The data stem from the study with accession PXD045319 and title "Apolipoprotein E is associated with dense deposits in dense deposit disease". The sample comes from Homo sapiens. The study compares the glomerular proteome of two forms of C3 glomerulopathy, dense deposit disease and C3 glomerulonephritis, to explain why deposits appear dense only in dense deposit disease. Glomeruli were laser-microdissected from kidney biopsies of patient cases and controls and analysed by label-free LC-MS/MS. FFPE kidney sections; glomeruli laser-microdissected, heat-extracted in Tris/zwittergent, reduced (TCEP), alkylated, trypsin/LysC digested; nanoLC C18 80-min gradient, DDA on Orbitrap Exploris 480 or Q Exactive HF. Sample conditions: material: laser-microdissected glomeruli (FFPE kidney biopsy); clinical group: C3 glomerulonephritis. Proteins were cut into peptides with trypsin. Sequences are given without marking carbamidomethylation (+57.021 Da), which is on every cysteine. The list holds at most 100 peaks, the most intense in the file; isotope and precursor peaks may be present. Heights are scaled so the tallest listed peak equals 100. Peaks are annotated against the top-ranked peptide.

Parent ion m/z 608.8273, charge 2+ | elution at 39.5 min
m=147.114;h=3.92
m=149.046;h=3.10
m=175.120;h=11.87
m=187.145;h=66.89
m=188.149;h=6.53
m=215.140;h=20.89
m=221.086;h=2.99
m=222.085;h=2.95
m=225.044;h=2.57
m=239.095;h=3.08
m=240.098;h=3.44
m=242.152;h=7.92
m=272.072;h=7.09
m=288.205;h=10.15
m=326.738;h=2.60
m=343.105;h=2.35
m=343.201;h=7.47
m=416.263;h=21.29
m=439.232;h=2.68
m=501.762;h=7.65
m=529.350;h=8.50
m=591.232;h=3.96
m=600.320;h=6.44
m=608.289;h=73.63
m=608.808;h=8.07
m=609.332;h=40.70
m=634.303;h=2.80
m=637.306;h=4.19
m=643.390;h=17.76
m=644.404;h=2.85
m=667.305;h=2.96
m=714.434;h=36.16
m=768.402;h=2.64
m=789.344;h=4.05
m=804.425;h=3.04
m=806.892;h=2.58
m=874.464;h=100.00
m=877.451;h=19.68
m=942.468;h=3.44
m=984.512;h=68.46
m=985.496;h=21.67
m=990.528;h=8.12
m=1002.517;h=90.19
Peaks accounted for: 175.120 [y1 +R], 288.205 [y2 +L], 416.263 [y3 +Q], 529.350 [y4 +I], 643.390 [y5 +N], 714.434 [y6 +A], 874.464 [y7 +C], 1002.517 [y8 +Q], 501.762 [y8(2+)], 215.140 [b2 +TL], 343.201 [b3 +Q], 985.496 [y8-17], 187.145 [a2], 600.320 [prec-17(2+)], 242.152 [internal LQ], 188.149 [a2 iso1]
What it could be:
* TLQCANIQLR - 99%
Calculated monoisotopic mass: 1215.6394 Da
Mass error: +0.5 ppm
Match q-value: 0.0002
Protein: Kallikrein-13 (KLK13, Q9UKR3)
Protein positions: 175-184
Protein's organism: Homo sapiens
Neutral mass: 1215.640 Da
Order not shown by the fragments: T1-L2